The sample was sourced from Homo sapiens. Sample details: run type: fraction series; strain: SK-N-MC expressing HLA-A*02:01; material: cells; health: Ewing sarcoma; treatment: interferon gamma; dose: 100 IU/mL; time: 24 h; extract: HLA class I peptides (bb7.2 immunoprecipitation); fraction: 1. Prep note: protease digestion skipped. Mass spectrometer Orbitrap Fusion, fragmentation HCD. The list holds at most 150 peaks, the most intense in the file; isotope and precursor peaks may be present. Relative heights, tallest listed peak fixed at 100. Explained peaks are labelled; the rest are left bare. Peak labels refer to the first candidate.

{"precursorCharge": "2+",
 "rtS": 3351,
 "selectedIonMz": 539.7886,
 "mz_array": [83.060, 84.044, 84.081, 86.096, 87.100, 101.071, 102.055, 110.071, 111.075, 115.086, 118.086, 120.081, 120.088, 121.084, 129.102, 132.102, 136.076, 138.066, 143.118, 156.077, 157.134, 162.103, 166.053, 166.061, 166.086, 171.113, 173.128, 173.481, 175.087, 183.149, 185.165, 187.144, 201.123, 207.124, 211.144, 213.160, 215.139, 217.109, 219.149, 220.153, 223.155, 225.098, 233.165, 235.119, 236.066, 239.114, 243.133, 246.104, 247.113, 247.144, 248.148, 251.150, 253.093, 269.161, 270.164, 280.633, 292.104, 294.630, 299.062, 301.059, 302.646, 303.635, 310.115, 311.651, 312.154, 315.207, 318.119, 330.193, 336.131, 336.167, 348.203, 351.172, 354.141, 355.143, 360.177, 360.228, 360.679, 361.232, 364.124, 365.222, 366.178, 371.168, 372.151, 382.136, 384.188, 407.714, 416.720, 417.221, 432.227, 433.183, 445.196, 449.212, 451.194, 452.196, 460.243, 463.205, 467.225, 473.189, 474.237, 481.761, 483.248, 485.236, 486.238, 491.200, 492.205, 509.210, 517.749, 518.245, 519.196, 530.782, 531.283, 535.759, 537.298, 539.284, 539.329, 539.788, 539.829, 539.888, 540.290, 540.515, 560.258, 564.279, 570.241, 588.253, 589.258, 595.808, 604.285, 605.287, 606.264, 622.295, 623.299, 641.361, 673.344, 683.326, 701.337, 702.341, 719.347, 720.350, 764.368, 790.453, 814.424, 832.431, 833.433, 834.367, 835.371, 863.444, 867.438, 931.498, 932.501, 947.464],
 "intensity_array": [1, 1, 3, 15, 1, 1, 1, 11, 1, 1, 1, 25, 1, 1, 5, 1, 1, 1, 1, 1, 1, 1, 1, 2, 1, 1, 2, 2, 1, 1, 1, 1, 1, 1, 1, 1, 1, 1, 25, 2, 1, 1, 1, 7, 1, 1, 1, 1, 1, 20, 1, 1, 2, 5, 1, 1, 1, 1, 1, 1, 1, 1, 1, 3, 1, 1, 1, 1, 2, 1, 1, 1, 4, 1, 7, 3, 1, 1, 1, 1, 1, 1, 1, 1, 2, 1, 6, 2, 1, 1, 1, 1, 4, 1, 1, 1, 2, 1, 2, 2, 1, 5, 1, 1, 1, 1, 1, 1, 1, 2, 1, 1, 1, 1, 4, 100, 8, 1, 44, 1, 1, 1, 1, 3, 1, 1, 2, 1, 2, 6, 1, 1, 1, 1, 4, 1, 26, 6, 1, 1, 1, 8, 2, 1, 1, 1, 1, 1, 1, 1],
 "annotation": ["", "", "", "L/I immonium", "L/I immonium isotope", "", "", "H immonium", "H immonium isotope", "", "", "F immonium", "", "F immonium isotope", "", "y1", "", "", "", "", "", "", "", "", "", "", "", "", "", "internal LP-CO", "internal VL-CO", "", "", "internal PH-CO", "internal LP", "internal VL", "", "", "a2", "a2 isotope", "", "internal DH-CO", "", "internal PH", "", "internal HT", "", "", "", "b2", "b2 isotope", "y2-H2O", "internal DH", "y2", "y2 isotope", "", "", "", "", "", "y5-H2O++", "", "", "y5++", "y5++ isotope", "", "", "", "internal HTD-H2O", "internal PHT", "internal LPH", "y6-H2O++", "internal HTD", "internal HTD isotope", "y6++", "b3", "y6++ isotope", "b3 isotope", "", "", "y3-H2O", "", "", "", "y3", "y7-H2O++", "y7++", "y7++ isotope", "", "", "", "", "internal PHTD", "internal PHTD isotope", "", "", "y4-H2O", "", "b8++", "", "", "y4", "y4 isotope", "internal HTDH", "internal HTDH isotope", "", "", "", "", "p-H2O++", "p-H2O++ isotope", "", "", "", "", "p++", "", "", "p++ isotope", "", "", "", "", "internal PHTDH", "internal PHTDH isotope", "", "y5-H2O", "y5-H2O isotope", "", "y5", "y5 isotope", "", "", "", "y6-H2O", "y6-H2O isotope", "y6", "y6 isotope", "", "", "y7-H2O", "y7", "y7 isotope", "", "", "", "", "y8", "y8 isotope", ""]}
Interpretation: FVLPHTDHL
Match probability: 0.99
Also possible: none found
Modified residues: none
Chemical formula: C51H75N13O13
Theoretical neutral mass: 1077.5607 Da
Precursor mass error: +1.8 ppm
Cleavages seen: 8 of 8
Source protein: Trafficking protein particle complex subunit 11 (TRAPPC11, Q7Z392)
Measured neutral mass: 1077.563 Da
Stretches of unproven order: none